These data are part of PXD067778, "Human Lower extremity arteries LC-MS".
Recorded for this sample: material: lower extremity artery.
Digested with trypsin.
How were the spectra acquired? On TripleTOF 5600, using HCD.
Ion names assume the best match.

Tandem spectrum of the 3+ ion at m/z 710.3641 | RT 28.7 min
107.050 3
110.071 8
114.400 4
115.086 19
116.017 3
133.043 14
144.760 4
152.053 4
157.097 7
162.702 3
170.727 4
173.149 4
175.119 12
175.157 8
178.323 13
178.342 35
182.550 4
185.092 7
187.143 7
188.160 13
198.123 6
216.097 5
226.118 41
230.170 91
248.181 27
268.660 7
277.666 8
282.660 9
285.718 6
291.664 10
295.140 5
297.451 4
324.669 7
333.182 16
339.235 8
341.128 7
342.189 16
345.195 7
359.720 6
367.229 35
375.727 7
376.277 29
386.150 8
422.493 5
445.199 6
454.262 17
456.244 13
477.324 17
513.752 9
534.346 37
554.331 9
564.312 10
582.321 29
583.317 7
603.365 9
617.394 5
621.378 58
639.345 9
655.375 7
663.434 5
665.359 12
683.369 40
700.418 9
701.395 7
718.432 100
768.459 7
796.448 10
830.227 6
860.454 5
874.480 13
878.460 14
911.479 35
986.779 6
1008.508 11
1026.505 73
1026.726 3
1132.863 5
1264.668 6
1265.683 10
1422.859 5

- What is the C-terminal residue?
  Lysine (K).

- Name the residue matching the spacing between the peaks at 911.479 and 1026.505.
  The interval measures 115.026 and matches aspartate (D), residue mass 115.027.

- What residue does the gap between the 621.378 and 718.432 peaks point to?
  Here the gap is 97.054, a match for proline (P) with its residue mass of 97.053.

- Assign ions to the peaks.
  y1 = 376.277, y2 = 477.324, y3 = 534.346, y4 = 621.378, y5 = 718.432, y5^2+ = 359.720, y6 = 878.460, b1 = 367.229, b2 = 454.262, b3 = 582.321, b3^2+ = 291.664, b4 = 683.369, b4^2+ = 342.189, b5 = 796.448, b6 = 911.479, b6^2+ = 456.244, b7 = 1026.505, b7^2+ = 513.752, y4-H2O = 603.365, y5-H2O = 700.418, y6-H2O = 860.454, b3-H2O = 564.312, b3-H2O^2+ = 282.660, b4-H2O = 665.359, b4-H2O^2+ = 333.182, a1 = 339.235, a3 = 554.331, a4 = 655.375, a5 = 768.459, internal PS-CO = 157.097, internal PS = 185.092, internal PQ-CO = 198.123, internal SQ = 216.097, internal PQ = 226.118, internal PQC(cam) = 386.150, Imm-H = 110.071, Imm-C(cam) = 133.043, cleaved tag = 230.170

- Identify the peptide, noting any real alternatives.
  #1 (tmt)-HSQTIDDPQC(cam)PSGTK(tmt), probability 0.99

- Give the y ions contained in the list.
  y1, y2, y3, y4, y5 and y6.